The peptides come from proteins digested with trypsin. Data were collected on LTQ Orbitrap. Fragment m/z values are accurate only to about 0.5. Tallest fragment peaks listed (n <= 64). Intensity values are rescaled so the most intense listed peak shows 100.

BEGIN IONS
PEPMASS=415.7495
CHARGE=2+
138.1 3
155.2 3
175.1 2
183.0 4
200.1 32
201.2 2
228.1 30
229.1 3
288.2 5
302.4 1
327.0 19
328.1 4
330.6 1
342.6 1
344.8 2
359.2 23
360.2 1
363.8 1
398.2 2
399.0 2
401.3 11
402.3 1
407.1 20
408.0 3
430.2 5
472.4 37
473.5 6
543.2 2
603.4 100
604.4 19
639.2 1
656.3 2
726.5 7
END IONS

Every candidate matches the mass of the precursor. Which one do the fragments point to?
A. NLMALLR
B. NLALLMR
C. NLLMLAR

Candidate A. Matching b and y ions: 11 for A, 6 for B and 7 for C.

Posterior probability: 0.99
Explained peaks:
603.4: y5
472.4: y4
200.1: a2
228.1: b2
359.2: b3
604.4: y5 M+1
401.3: y3
473.5: y4 M+1
288.2: y2
430.2: b4
656.3: b6
175.1: y1
543.2: b5
402.3: y3 M+1
360.2: b3 M+1